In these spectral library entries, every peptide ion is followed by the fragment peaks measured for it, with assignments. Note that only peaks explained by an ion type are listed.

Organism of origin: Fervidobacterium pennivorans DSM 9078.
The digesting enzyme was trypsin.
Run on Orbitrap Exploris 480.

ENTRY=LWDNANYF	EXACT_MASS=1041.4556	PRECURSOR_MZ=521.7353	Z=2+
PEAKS
120.0807;100 (imm. F),
136.0756;94 (imm. Y),
159.0915;10 (imm. W),
166.0861;41 (y1),
186.0868;6 (internal NA),
230.0774;6 (internal DN),
272.1759;9 (a2),
300.1315;3 (internal NAN),
300.1705;11 (b2),
301.1117;7 (internal DNA),
329.1493;7 (y2),
415.2014;3 (b3),
416.1551;4 (internal WDN),
487.1941;3 (internal WDNA),
529.2372;7 (b4),
583.2504;3 (b5-NH3),
600.2763;6 (b5),
697.2919;5 (b6-NH3),
714.3164;5 (b6)
$$$$
Chance of being right: 98%

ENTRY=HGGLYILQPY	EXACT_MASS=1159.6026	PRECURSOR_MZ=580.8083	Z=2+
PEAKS
136.0756;21 (imm. Y),
182.0809;9 (y1),
279.1337;100 (y2),
337.1978;6 (a4),
365.1935;12 (b4),
528.2550;28 (b5),
613.3473;14 (a6),
641.3394;39 (b6),
882.4818;11 (b8)
$$$$
Chance of being right: 99%

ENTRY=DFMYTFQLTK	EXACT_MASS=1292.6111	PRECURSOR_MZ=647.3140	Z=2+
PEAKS
120.0808;30 (imm. F),
129.1019;8 (y1-H2O),
130.0864;3 (y1-NH3),
136.0756;11 (imm. Y),
147.1126;9 (y1),
215.1404;2 (internal LT),
235.1076;100 (a2),
242.1505;2 (internal QL),
245.0915;2 (b2-H2O),
248.1609;10 (y2),
249.1238;3 (internal TF),
263.1027;47 (b2),
265.1177;3 (internal YT),
267.1165;9 (internal MY-CO),
276.1350;7 (internal FQ),
295.1103;3 (internal MY),
361.2442;8 (y3),
377.1805;9 (internal TFQ),
389.2168;2 (internal FQL),
394.1456;5 (b3),
396.1596;2 (internal MYT),
472.2737;4 (y4-NH3),
489.3019;7 (y4),
540.2448;3 (internal YTFQ),
636.3773;9 (y5),
737.4175;24 (y6),
882.4630;5 (y7-H2O),
900.4825;30 (y7),
1013.5204;3 (y8-H2O),
1031.5215;16 (y8)
$$$$
Chance of being right: 99%

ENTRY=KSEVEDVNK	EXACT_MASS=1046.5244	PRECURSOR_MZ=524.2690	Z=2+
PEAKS
129.1023;100 (y1-H2O),
130.0864;13 (y1-NH3),
147.1128;20 (y1),
186.1234;4 (internal VN-CO),
189.0874;2 (internal SE-CO),
198.1242;4 (b2-H2O),
199.1080;4 (b2-NH3),
214.1185;5 (internal VN),
216.1342;4 (b2),
217.0819;6 (internal SE),
229.1185;3 (internal EV),
243.1441;2 (y2-H2O),
244.1291;9 (y2-NH3),
245.0758;3 (internal ED),
261.1559;20 (y2),
298.1395;2 (internal SEV-H2O),
316.1508;4 (internal SEV),
343.1964;2 (y3-NH3),
344.1451;7 (internal VED),
345.1754;3 (b3),
360.2244;11 (y3),
444.2449;4 (b4),
445.1900;2 (internal SEVE),
473.1848;2 (internal EVED),
475.2522;7 (y4),
515.2654;6 (parent-H2O++),
515.7595;9 (parent-NH3++),
573.2838;4 (b5),
604.2921;7 (y5),
670.3021;4 (b6-H2O),
671.2881;5 (b6-NH3),
688.3139;16 (b6),
703.3618;9 (y6),
769.3657;2 (b7-H2O),
787.3815;9 (b7),
814.3860;2 (y7-H2O),
832.4025;11 (y7),
901.4269;7 (b8),
902.4150;10 (y8-NH3),
919.4372;40 (y8)
$$$$
Chance of being right: 99%

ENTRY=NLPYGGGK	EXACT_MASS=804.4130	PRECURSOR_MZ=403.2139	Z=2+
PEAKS
129.1022;36 (y1-H2O),
130.0865;4 (y1-NH3),
136.0757;12 (imm. Y),
147.1127;8 (y1),
186.1238;2 (y2-H2O),
200.1394;100 (a2),
204.1356;6 (y2),
228.1348;10 (b2),
233.1275;9 (internal PY-CO),
261.1234;4 (internal PY),
261.1557;7 (y3),
289.6503;22 (y6++),
318.1784;31 (y4),
375.1644;4 (internal PYGG),
432.1886;3 (internal PYGGG),
481.2406;25 (y5),
578.2930;72 (y6)
$$$$
Chance of being right: 99%

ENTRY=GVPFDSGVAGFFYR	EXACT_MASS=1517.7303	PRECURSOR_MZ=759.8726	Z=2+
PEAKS
120.0807;100 (imm. F),
129.1022;81 (a2),
136.0757;21 (imm. Y),
157.0968;20 (b2),
169.1338;12 (internal VP-CO),
175.1189;50 (y1),
197.1281;12 (internal VP),
217.1335;74 (internal PF-CO),
245.1288;28 (internal PF),
360.1543;44 (internal PFD),
447.1849;8 (internal PFDS),
459.2239;10 (internal VPFD),
485.2496;7 (y3),
681.8291;16 (y12++),
682.3265;17 (y12++ M+1),
689.3397;27 (y5),
859.4449;17 (y7),
916.4654;36 (y8),
1003.4984;60 (y9),
1118.5259;89 (y10),
1265.5941;50 (y11),
1362.6361;16 (y12)
$$$$
Chance of being right: 99%